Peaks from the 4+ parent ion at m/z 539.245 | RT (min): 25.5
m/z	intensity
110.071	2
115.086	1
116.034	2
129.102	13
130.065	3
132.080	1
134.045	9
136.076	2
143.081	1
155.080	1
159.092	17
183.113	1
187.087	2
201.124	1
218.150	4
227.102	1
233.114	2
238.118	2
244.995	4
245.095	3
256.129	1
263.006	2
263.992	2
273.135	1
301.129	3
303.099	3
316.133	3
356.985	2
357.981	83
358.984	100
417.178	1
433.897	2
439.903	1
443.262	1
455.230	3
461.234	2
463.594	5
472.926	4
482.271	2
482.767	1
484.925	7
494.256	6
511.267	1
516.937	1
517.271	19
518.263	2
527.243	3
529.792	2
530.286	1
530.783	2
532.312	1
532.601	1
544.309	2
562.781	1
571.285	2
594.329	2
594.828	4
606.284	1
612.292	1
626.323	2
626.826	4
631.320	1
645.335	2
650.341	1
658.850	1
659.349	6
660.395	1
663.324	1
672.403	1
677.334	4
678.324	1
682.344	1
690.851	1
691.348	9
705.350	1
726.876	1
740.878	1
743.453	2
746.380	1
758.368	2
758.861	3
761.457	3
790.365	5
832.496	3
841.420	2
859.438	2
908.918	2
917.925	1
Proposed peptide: YHFHRM[+15.9949]EKAHPEPGTWD (prob. 90%)
PTMs: oxidation on M6; Explained intensity: 11%; Cleavages seen: 4 of 16; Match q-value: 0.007; Organism: Homo sapiens; Order taken from the database: Y1-H2, F3-E12, P13-T15
Peak assignments: 159.092 Imm-W, 134.045 y1, 790.365 b12^2+, 527.243 b12^3+, 301.129 b2, 136.076 Imm-Y, 908.918 b15-H2O^2+, 110.071 Imm-H, 116.034 y1-H2O, 612.292 b15^3+, 917.925 b15^2+, 273.135 a2

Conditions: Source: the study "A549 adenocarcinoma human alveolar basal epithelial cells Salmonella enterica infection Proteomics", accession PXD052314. Species listed for the study: Escherichia coli and Homo sapiens. The study asks whether proteasome-derived peptides act as antimicrobial defense peptides and how proteasome composition changes during bacterial infection. A549 lung epithelial cells were infected with Salmonella enterica for 1 or 4 hours in triplicate and analysed by whole-cell shotgun proteomics, peptidomics of proteasome-derived peptides (MAPP) and proteasome pull-down proteomics. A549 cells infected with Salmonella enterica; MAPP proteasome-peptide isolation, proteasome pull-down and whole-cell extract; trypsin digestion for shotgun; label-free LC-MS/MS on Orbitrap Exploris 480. Experimental condition: strain: A549; material: cells. Was there a digestion step? No, the peptides were measured without protease treatment. Instrument: Orbitrap Exploris 480, HCD.